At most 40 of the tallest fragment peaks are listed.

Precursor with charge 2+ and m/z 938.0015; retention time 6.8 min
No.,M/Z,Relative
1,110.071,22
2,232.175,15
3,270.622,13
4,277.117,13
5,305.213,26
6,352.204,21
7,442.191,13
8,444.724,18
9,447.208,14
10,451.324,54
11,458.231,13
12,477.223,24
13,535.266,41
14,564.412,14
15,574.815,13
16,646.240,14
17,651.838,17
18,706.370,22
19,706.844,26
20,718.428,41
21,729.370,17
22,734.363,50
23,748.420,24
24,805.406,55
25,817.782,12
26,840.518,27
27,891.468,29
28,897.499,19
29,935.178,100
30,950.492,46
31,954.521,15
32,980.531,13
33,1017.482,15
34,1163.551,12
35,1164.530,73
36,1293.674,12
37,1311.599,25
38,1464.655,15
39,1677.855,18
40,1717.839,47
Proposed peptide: [+304.2071]-DN[+0.9840]AGAATEEFIK[+304.2071]
Chance of being right: 98%
Formula: C70[13C]14H133N15[15N]4O28 | Calculated monoisotopic mass: 1873.9919 Da | Precursor mass error: -1.8 ppm | Bonds covered: 7 of 11 | Source protein: Fructose-bisphosphate aldolase C (ALDOC, P09972) | Neutral mass: 1873.988 Da | Order not fixed by the main ion series: D1-N2, A3-A5, T7-E8
Assignments: y(1) 451.32, y(2) 564.41, y(4) 840.52, b(2) 535.27, b(5) 734.36, b(6) 805.41, b(9) 1164.53, b(10) 1311.60, b(8)-H2O 1017.48, a(5) 706.37, cleaved tag 305.21

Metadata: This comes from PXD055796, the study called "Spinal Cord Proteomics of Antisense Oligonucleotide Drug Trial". The sample is from Homo sapiens. Experimental condition: run type: fraction series; material: spinal cord tissue; extract: high-pH reversed-phase peptide fraction; fraction: 43. Protease: trypsin. Acquired on Orbitrap Astral with HCD.